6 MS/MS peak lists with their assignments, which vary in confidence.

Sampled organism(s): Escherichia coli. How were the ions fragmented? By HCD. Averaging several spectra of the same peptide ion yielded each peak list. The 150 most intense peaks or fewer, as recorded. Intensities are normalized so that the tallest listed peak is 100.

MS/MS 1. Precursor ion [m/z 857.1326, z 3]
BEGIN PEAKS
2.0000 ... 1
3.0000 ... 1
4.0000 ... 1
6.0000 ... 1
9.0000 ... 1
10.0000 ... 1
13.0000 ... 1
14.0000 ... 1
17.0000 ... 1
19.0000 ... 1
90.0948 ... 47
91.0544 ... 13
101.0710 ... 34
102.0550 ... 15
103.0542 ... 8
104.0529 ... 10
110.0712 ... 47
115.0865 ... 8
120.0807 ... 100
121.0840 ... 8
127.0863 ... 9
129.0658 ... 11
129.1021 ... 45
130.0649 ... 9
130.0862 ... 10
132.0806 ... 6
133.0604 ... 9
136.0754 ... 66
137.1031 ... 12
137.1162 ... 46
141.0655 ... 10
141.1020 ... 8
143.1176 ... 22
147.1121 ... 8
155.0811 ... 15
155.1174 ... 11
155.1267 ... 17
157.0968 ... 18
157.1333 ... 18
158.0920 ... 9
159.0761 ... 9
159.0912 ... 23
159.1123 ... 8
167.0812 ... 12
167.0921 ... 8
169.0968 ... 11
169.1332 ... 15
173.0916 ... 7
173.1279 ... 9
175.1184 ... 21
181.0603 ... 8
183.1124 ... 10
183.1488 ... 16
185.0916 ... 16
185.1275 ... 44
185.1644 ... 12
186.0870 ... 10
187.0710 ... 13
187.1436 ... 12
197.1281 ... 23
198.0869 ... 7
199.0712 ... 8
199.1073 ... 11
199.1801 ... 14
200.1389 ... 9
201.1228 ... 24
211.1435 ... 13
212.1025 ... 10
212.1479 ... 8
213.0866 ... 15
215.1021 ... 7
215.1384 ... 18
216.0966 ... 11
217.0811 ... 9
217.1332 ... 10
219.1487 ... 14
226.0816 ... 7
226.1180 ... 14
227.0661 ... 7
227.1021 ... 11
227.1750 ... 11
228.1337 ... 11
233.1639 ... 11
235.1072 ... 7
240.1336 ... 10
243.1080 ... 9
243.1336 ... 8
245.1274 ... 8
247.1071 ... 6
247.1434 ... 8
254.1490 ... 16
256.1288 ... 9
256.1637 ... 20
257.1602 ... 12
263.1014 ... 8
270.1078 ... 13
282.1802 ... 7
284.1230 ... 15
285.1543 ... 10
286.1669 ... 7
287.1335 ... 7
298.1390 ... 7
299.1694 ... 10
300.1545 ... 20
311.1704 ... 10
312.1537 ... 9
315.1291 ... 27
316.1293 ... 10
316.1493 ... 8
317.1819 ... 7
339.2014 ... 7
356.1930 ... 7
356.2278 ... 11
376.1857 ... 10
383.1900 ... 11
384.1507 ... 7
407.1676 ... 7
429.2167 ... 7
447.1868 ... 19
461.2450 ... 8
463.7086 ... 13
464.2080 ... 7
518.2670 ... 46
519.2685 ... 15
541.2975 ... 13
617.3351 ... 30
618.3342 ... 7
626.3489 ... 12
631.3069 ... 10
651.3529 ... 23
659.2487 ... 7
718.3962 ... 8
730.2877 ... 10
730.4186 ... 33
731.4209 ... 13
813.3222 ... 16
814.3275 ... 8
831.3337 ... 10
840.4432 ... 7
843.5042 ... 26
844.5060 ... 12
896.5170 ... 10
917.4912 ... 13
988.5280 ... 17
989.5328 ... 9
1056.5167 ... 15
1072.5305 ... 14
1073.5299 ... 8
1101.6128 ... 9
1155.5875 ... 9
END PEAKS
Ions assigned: imm. Q (101.07), b3-18^2 (141.10), y1-17 (158.09), y1 (175.12), b2-17 (211.14), b3-17 (282.18), y4 (461.25), y5 (518.27), y5 isotope (519.27), y6 (617.34), y6 isotope (618.33), y7 (730.42), y7 isotope (731.42), y8 (843.50), y8 isotope (844.51), b9 (896.52), y11-17 (1155.59)
Candidate sequences:
#1 KVALQDAGLSVSDIDDVILVGGQTR [90%]

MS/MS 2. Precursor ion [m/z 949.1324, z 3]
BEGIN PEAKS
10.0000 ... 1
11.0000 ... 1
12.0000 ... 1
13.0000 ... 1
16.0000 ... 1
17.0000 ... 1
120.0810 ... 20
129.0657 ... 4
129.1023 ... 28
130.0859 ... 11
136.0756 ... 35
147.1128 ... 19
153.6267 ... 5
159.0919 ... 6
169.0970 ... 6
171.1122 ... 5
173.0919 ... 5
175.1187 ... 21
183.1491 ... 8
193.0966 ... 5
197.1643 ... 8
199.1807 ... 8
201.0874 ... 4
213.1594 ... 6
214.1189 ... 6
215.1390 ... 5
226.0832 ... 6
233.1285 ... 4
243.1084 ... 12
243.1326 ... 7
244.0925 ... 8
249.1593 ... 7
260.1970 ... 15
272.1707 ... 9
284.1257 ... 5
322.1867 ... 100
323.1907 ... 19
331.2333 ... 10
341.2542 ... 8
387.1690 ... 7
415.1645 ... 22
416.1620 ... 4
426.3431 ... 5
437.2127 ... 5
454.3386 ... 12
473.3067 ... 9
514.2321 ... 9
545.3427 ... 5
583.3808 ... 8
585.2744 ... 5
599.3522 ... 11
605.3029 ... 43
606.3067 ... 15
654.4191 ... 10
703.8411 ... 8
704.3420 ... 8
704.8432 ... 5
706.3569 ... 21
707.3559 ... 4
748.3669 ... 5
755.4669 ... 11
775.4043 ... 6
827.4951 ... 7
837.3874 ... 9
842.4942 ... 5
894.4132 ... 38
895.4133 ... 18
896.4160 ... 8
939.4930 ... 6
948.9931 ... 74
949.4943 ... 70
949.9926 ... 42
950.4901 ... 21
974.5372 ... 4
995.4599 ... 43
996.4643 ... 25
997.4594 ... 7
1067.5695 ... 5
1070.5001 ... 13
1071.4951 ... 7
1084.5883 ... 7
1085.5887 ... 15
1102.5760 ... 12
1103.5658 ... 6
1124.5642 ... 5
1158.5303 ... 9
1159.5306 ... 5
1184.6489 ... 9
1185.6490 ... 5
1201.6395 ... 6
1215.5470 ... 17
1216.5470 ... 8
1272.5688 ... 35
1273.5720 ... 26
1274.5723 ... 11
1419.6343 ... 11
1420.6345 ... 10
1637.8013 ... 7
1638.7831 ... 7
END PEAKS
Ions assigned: imm. F (120.08), imm. Y (136.08), int PA (169.10), int AT (173.09), y1 (175.12), int EA (201.09), int VL (213.16), int VN (214.12), int IE-28 (215.14), int NQ (243.11), int IE (243.13), int N(+0.98)Q (244.09), int PAD (284.13), y2 (322.19), y2 isotope (323.19), b3 (341.25), int GMTP (387.17), a4 (426.34), y3 (437.21), b4 (454.34), b5 (583.38), y5 (605.30), y5 isotope (606.31), b6 (654.42), y6 (706.36), y6 isotope (707.36), b7 (755.47), y7 (837.39), b8 (842.49), y8 (894.41), y8 isotope (895.41), y8 2nd isotope (896.42), y9 (995.46), y9 isotope (996.46), y9 2nd isotope (997.46), b10-18 (1067.57), b10 (1085.59), y10 (1158.53), y10 isotope (1159.53), b11 (1184.65), b11 isotope (1185.65), y11 (1215.55), y11 isotope (1216.55), y12 (1272.57), y12 isotope (1273.57), y12 2nd isotope (1274.57), y13 (1419.63), y13 isotope (1420.63)
Candidate sequences:
#1 KVLIEATSN(+0.98)QVNQFGGYTGMTPADFR [95%]
#2 KVLIEATSNQVN(+0.98)QFGGYTGMTPADFR [5%]
Localization is not certain.

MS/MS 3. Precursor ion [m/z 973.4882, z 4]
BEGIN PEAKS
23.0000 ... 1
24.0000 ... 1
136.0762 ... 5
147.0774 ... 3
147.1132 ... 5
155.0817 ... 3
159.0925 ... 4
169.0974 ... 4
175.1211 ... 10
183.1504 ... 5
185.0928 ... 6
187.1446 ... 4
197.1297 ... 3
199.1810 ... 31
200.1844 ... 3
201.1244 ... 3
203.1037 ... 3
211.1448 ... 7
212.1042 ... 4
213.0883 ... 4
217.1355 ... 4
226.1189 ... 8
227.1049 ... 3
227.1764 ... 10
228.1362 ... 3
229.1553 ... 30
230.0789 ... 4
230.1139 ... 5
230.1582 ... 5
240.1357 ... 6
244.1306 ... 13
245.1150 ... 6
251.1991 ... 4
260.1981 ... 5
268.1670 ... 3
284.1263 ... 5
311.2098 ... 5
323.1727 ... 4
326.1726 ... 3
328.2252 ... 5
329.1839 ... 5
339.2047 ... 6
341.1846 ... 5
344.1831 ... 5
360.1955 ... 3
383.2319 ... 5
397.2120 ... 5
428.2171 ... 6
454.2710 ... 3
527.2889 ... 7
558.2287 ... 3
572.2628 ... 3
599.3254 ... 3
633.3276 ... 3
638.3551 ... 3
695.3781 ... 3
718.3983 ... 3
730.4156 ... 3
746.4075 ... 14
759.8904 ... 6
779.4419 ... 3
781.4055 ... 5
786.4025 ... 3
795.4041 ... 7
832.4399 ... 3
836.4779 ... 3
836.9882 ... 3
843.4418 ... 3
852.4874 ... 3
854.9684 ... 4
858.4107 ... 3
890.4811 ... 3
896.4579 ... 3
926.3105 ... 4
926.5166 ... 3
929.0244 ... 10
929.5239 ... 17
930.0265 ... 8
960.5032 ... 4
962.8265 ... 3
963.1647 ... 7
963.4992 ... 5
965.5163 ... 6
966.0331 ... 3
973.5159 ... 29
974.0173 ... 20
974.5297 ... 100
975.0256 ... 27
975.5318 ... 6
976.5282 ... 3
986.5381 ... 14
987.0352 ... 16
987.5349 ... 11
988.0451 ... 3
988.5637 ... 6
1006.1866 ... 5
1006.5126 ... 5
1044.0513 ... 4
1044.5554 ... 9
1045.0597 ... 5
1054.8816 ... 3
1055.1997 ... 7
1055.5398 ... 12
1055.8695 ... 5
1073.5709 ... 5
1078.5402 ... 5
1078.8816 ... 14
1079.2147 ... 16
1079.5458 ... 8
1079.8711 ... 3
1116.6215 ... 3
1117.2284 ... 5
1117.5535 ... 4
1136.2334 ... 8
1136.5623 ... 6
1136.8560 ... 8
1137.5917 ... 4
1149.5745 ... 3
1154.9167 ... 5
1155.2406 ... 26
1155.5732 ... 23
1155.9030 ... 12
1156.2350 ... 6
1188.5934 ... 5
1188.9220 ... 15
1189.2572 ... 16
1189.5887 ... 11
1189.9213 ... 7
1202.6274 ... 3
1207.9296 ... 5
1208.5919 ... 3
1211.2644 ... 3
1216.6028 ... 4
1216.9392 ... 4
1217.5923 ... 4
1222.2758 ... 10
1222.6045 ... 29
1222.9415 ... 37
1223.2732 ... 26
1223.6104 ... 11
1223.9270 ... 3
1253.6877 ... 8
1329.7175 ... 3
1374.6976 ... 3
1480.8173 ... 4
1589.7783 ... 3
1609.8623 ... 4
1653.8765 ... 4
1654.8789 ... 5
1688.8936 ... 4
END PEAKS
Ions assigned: imm. Y (136.08), imm. W (159.09), y1 (175.12), a2 (199.18), a2 isotope (200.18), b2 (227.18), int GGD (230.08), b3 (328.23), y15^2 (836.48), y15^2 isotope (836.99), y17^2 (929.02), y17^2 isotope (929.52), y17^2 2nd isotope (930.03), y25^3 (962.83), y25^3 isotope (963.16), y25^3 2nd isotope (963.50), y18^2 (986.54), y18^2 isotope (987.04), y18^2 2nd isotope (987.53), y18^2 3rd isotope (988.05), y19^2 (1044.05), y19^2 isotope (1044.56), y19^2 2nd isotope (1045.06), y28^3 (1078.54), y28^3 isotope (1078.88), y28^3 2nd isotope (1079.21), y28^3 3rd isotope (1079.55), y32^3 (1188.59), y32^3 isotope (1188.92), y32^3 2nd isotope (1189.26), y32^3 3rd isotope (1189.59), y33^3 (1222.28), y33^3 isotope (1222.60), y33^3 2nd isotope (1222.94), y33^3 3rd isotope (1223.27)
Candidate sequences:
#1 LITTGGDAFEAEREQWN(+0.98)DANNVLTLRPGVVVGYER [80%]
#2 LITTGGDAFEAEREQWNDAN(+0.98)NVLTLRPGVVVGYER [5%]
Localization is not certain.

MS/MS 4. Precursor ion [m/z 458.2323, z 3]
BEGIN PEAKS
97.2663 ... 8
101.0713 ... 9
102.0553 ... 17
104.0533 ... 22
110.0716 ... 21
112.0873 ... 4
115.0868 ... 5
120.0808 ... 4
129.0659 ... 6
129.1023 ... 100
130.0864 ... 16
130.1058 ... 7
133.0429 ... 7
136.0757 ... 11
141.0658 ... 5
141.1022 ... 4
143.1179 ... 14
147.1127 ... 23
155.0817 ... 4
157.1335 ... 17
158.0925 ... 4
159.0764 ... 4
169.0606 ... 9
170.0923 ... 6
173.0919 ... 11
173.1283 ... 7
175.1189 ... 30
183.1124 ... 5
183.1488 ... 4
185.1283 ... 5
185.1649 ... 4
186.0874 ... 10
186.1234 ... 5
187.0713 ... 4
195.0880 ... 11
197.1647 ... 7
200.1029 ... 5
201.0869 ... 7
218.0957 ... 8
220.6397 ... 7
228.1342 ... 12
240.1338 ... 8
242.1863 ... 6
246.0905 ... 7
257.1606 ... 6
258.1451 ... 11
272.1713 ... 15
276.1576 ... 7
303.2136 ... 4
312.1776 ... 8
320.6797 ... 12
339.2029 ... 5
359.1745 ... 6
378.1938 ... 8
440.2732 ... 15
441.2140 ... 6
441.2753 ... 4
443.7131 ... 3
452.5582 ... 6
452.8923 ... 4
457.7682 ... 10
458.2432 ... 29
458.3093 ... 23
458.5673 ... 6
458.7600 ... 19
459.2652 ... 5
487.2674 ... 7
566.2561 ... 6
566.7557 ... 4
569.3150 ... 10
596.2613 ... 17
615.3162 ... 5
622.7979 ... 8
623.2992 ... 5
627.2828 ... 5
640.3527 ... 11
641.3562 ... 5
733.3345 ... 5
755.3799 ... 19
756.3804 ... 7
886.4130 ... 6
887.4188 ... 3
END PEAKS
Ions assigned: imm. E (102.06), imm. M (104.05), imm. H (110.07), imm. R-17 (112.09), y1-18 (129.10), y1-17 (130.09), y1-18 isotope (130.11), y1 (147.11), y3^2 (220.64), b2 (242.19), y4-18^2 (276.16), y2 (303.21), y5^2 (320.68), b3-17 (339.20), int LNM (359.17), y6^2 (378.19), y3 (440.27), y3 isotope (441.28), y7^2 (443.71), parent-17^3 (452.56), parent-17^3 isotope (452.89), b4 (487.27), y9^2 (566.26), y9^2 isotope (566.76), y4 (569.32), y10^2 (622.80), y10^2 isotope (623.30), y5 (640.35), y5 isotope (641.36), b6 (733.33), y6 (755.38), y6 isotope (756.38), y7 (886.41), y7 isotope (887.42)
Candidate sequences:
#1 KLNMMN(+0.98)AEHRK [99%]

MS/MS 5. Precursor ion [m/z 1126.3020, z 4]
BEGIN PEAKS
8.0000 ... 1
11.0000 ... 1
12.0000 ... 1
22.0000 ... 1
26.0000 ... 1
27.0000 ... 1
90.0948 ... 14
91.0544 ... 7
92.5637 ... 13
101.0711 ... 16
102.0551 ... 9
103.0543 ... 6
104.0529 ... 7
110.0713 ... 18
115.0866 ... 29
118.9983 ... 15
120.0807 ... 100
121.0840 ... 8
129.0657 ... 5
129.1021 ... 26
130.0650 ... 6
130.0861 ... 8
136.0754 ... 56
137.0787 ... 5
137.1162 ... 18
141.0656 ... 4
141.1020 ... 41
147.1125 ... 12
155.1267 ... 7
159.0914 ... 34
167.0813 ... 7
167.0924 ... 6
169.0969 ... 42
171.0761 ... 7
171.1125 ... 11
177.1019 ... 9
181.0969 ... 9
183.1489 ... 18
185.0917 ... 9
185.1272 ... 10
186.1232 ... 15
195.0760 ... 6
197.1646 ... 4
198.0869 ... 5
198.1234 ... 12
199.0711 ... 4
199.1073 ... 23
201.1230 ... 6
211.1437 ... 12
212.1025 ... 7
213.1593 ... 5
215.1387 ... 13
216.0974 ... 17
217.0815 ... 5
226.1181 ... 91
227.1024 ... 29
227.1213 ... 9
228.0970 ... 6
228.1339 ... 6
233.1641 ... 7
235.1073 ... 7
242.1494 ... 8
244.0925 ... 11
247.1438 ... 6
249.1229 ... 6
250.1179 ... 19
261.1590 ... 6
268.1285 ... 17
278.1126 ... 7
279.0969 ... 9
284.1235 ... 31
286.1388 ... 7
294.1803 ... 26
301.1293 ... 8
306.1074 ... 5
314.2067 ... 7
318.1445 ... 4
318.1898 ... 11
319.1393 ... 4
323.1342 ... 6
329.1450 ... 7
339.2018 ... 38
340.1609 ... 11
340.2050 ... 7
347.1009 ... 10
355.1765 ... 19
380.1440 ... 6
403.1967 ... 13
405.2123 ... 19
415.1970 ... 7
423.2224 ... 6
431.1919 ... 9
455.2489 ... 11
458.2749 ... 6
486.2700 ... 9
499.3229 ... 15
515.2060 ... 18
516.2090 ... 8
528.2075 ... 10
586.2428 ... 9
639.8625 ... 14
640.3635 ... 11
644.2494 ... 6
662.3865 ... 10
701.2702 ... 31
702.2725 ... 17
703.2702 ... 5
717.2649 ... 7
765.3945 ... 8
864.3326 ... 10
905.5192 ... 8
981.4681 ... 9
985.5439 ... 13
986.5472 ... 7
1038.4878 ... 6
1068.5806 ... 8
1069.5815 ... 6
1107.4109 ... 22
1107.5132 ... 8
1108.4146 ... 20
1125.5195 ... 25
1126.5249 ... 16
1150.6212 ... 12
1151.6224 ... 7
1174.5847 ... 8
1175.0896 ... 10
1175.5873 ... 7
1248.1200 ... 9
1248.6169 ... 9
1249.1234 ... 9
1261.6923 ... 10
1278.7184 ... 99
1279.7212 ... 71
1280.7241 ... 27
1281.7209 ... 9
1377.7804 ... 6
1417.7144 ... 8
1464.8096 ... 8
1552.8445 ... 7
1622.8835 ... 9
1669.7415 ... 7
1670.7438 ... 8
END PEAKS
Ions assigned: imm. Q (101.07), imm. E (102.06), imm. F (120.08), imm. F isotope (121.08), y1-18 (129.10), y1-17 (130.09), imm. Y (136.08), imm. Y isotope (137.08), y1 (147.11), int PEG (284.12), y2 (294.18), int TLV (314.21), y5^2 (318.19), int GFN (319.14), int PQL (339.20), int NPQ (340.16), int PQL isotope (340.21), int TYD (380.14), y3-18 (405.21), y3 (423.22), int PEGF (431.19), int PQLF (486.27), y10^2 (639.86), y10^2 isotope (640.36), b6 (765.39), y7 (905.52), b8 (981.47), b9 (1038.49), y8 (1068.58), y8 isotope (1069.58), b10-18 (1107.51), y21^2 (1174.58), y21^2 isotope (1175.09), y21^2 2nd isotope (1175.59), y22^2 (1248.12), y22^2 isotope (1248.62), y22^2 2nd isotope (1249.12), y10-17 (1261.69), y10 (1278.72), y10 isotope (1279.72), y10 2nd isotope (1280.72), y10 3rd isotope (1281.72), y11 (1377.78), y12 (1464.81), y14 (1622.88), b15 (1669.74), b15 isotope (1670.74)
Candidate sequences:
#1 KTLVYC(+57.02)SEGSPEGFNPQLFTSGTTYDASSVPLYNRLVEFK [90%]

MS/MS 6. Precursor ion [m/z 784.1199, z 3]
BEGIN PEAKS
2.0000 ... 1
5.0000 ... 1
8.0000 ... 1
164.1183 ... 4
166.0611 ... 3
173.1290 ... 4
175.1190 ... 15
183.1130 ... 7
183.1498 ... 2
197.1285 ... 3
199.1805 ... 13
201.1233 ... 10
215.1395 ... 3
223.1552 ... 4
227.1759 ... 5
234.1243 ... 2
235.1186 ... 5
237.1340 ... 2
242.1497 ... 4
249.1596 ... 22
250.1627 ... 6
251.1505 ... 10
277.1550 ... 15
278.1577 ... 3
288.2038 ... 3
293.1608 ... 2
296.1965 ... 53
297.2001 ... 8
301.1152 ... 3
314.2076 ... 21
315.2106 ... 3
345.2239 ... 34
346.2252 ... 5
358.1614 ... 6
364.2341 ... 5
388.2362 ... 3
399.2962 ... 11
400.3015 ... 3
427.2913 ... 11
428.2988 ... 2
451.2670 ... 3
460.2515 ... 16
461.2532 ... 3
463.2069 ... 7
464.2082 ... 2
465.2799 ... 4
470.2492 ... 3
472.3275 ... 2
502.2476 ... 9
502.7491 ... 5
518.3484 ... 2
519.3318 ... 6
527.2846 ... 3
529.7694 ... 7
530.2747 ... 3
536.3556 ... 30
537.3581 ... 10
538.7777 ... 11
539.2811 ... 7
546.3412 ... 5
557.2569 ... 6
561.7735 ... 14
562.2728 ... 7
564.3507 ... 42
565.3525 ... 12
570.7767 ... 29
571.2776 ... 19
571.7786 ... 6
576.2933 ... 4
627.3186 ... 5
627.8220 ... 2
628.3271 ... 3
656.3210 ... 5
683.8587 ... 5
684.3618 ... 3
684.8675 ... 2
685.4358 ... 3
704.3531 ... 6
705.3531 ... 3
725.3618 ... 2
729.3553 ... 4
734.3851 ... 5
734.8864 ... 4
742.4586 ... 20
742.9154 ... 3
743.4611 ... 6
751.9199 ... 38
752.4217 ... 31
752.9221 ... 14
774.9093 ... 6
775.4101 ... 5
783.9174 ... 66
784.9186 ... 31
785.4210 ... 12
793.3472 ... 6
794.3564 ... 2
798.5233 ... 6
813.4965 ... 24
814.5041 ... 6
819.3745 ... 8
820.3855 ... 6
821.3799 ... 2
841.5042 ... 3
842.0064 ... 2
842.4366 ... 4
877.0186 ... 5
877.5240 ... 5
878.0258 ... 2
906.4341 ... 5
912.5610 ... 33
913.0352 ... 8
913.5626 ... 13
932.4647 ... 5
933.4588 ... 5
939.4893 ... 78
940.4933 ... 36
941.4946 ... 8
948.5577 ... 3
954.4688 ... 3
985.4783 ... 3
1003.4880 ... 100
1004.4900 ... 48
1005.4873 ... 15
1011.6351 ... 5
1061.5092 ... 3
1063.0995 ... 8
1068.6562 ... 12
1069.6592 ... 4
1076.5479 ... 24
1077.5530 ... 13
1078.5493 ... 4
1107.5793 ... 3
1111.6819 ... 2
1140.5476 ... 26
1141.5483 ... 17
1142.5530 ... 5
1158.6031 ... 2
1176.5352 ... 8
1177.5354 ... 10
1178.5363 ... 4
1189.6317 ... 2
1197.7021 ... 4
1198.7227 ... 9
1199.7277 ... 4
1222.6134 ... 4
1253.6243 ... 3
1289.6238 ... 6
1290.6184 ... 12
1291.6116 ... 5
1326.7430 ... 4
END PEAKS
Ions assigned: y1 (175.12), a2 (199.18), b2 (227.18), a3 (314.21), a3 isotope (315.21), y9-17^2 (519.33), b5 (527.28), y7 (798.52), y16^2 (841.50), y16^2 isotope (842.01), y17^2 (877.02), y17^2 isotope (877.52), y17^2 2nd isotope (878.03), y10 (1111.68), y11 (1198.72), y11 isotope (1199.73)
Candidate sequences:
#1 LLDNAAADLAAISGQKPLITKAR [90%]